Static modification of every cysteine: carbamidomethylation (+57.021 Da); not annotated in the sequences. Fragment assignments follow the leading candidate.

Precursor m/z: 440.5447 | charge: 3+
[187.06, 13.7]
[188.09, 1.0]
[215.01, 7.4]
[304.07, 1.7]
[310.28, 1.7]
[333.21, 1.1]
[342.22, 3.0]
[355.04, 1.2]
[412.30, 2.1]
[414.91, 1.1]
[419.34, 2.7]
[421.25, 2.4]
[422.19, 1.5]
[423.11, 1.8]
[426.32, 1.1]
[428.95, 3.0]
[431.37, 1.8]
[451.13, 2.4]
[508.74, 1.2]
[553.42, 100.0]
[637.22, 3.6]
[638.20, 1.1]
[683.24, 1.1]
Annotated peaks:
187.06,a(2)+
215.01,b(2)+
342.22,b(6)++
451.13,y(3)+
553.42,y(8)++
637.22,y(4)+
638.20,y(4)+ M+1
683.24,b(6)+
Matches:
* DVAHLM(ox)WFER - 0.99
Modified residues: oxidation on M6 | Calculated monoisotopic mass: 1318.6128 Da | Cleavages seen: 3 of 9 | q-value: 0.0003 | Observed mass: 1318.612 Da | Order not shown by the fragments: D1-V2, A3-M6, F8-R10

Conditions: Conditions of this sample: run type: standard; material: synthetic tryptic peptide pool. Acquisition: CID on Orbitrap Fusion ETD. Fragment m/z values are accurate only to about 0.5. Origin: chemical peptide synthesis.